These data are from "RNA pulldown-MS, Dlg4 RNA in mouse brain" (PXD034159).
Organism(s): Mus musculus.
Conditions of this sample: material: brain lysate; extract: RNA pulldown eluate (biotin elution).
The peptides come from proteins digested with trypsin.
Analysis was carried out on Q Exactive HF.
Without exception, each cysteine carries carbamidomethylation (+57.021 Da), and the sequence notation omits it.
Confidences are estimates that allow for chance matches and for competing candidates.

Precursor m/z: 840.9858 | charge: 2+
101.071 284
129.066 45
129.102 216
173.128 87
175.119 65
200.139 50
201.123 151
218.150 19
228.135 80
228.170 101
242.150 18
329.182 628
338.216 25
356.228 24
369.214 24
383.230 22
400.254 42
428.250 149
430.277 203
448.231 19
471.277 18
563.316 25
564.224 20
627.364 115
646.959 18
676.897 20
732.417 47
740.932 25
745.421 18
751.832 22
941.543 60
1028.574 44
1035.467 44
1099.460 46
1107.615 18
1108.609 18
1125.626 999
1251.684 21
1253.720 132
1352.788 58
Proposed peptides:
* SLQVKPSPVLSDGVVR	99%
PTMs: none; Elemental formula: C74H129N21O23; Calculated monoisotopic mass: 1679.9570 Da; Error: +0.0 ppm; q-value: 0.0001; Protein match: G-rich sequence factor 1 (Grsf1, Q8C5Q4); Taxon: Mus musculus; Order not fixed by the main ion series: S1-L2, P8-V9, L10-D12, G13-V15
Annotation: 175.119 = y1 +R, 430.277 = y4 +GVV, 745.421 = y7 +LSD, 941.543 = y9 +PV, 471.277 = y9++, 1028.574 = y10 +S, 1125.626 = y11 +P, 563.316 = y11++, 1253.720 = y12 +K, 627.364 = y12++, 1352.788 = y13 +V, 676.897 = y13++, 740.932 = y14++ +Q, 201.123 = b2 +SL, 329.182 = b3 +Q, 428.250 = b4 +V, 1251.684 = b12, 356.228 = y3-NH3, 1107.615 = y11-H2O, 1108.609 = y11-NH3, 732.417 = y14-NH3++, 173.128 = a2, 400.254 = a4, 200.139 = internal QV-CO, 228.135 = internal QV, 228.170 = internal VK, 242.150 = internal LQ, 101.071 = imm Q